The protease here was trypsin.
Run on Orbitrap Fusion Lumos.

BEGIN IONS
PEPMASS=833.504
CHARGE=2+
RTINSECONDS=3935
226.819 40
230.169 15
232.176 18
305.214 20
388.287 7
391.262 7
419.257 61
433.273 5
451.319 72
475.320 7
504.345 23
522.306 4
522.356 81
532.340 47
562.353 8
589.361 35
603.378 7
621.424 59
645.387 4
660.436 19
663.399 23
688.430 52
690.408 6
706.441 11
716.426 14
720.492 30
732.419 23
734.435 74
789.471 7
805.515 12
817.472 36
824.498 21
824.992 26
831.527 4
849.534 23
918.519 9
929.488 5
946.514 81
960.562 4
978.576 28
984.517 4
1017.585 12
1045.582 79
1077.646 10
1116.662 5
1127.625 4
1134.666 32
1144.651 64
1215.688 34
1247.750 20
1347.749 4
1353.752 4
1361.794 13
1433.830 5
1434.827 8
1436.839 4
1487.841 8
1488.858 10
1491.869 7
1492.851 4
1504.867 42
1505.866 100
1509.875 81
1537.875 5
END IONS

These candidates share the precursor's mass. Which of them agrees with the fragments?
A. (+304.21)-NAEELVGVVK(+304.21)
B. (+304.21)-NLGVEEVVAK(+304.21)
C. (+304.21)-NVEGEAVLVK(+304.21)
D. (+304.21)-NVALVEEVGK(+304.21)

(+304.21)-NLGVEEVVAK(+304.21) (B). b and y ions with a match: 4 for A, 18 for B, 4 for C and 6 for D.

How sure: 0.99
Labelled peaks:
m/z 305.214: whole tag
m/z 391.262: a1
m/z 419.257: b1
m/z 451.319: y1
m/z 504.345: a2
m/z 522.356: y2
m/z 532.340: b2
m/z 589.361: b3
m/z 621.424: y3
m/z 660.436: a4
m/z 688.430: b4
m/z 720.492: y4
m/z 817.472: b5
m/z 824.498: parent-H2O^2
m/z 824.992: parent-NH3^2
m/z 831.527: y5-H2O
m/z 849.534: y5
m/z 918.519: a6
m/z 929.488: b6-NH3
m/z 946.514: b6
m/z 960.562: y6-H2O
m/z 978.576: y6
m/z 1017.585: a7
m/z 1045.582: b7
m/z 1077.646: y7
m/z 1116.662: y8-H2O
m/z 1127.625: b8-NH3
m/z 1134.666: y8
m/z 1144.651: b8
m/z 1215.688: b9
m/z 1247.750: y9